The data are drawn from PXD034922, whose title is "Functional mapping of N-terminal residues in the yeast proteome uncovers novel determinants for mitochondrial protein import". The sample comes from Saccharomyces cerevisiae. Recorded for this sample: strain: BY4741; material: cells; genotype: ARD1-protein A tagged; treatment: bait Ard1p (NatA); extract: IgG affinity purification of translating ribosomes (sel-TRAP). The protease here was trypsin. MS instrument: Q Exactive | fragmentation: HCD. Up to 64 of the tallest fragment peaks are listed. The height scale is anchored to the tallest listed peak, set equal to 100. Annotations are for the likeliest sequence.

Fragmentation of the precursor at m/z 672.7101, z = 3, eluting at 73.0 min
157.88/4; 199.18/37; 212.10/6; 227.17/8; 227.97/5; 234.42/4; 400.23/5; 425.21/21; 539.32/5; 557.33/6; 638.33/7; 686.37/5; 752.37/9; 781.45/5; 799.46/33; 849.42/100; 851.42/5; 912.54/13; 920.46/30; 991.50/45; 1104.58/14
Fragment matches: 199.18 a2; 212.10 PN internal; 227.17 b2; 425.21 y7²⁺; 539.32 b6-H2O; 557.33 b6; 638.33 y5; 752.37 y6; 781.45 b8-H2O; 799.46 b8; 849.42 y7; 912.54 b9; 920.46 y8; 991.50 y9; 1104.58 y10
Match: IIGSSVLEILAAPNFQTSR
Confidence: near certain, 99%
Also possible: n/a
Modified residues: none
Chemical formula: C90H150N24O28
Calculated mass: 2015.1051 Da
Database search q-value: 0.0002
Protein: Altered inheritance of mitochondria protein 24, mitochondrial (AIM24, P47127)
Position in protein: 112-130
Residues the ladder does not order: G3-V6, L7-E8, F15-R19